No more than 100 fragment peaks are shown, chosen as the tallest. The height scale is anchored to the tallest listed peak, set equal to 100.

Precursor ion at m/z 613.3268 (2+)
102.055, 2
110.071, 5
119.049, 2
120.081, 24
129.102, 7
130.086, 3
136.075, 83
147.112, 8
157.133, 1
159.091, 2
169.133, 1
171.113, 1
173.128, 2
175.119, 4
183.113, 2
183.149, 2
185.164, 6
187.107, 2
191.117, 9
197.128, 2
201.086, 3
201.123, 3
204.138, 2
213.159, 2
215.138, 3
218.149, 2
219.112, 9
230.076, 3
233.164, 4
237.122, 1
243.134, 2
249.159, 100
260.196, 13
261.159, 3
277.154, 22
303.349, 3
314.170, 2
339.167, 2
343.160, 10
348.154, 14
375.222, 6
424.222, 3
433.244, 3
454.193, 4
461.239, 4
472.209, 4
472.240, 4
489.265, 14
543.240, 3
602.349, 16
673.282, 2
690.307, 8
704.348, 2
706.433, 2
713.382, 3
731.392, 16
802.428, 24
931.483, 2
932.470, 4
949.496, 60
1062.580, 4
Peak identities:
ion	m/z
y1	147.11
y2	260.20
y3	375.22
y4	489.27
y5	602.35
y6	731.39
y7	802.43
y8	949.50
y9	1062.58
b2	277.15
b3	424.22
y1-H2O	129.10
y1-NH3	130.09
y4-NH3	472.24
y6-H2O	713.38
y8-H2O	931.48
y8-NH3	932.47
a2	249.16
internal FA-CO	191.12
internal AE	201.09
internal EI-CO	215.14
internal FA	219.11
internal ND	230.08
internal IF-CO	233.16
internal EI	243.13
internal IF	261.16
internal AEI	314.17
internal IND	343.16
internal FAE	348.15
internal IFAE	461.24
immonium E	102.06
immonium F	120.08
immonium Y	136.08
Top candidate: YIFAEINDLK [75%]; YLFAEINDLK [25%]
Mass alone cannot separate the I and L versions.
Measured neutral mass: 1224.639 Da

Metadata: Digestion of the proteins employed trypsin.